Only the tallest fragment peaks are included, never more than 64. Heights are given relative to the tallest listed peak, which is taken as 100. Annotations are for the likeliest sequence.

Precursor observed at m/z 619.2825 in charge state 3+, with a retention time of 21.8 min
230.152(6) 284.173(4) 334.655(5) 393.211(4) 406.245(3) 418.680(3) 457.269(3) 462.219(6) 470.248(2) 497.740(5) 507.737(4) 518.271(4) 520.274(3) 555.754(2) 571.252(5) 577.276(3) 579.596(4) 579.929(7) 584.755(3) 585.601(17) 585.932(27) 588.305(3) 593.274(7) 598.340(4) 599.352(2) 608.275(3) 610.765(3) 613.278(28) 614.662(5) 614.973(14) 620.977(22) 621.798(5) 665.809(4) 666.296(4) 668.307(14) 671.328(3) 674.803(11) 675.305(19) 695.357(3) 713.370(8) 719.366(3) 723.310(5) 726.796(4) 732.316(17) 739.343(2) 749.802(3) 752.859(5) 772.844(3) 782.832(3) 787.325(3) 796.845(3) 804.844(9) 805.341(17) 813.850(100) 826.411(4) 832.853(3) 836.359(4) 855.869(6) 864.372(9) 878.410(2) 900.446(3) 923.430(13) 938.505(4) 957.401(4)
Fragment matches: b2 = 230.152; y2 = 284.173; b3 = 393.211; y3 = 470.248; y7(2+) = 507.737; y8-H2O(2+) = 555.754; y9-NH3(2+) = 584.755; y13(3+) = 585.601; y13(3+)+i = 585.932; y9(2+) = 593.274; y4 = 598.340; precursor-H2O(3+) = 613.278; y10-H2O(2+) = 665.809; y10-NH3(2+) = 666.296; y10(2+) = 674.803; y5-H2O = 695.357; y5 = 713.370; y11-H2O(2+) = 723.310; y11(2+) = 732.316; y12-H2O(2+) = 804.844; y12-NH3(2+) = 805.341; y12(2+) = 813.850; b8 = 957.401
Putative peptide: TKYDYGNDWDKWHK (0.99)
Molecular formula: C86H114N22O25; Calculated mass: 1854.8325 Da; Matched intensity: 57%; Bond coverage: 11 of 13; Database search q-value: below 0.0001

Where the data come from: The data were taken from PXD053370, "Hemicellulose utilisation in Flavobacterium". Taxon: Flavobacterium sp. F52. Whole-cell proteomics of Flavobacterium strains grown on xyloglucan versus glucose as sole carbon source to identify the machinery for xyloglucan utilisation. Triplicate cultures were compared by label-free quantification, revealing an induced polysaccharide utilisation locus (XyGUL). Sample details: strain: DSM2064 (UW101); material: whole cells; medium: minimal A medium with xyloglucan. The peptides result from digestion with trypsin. Instrument | Orbitrap Fusion.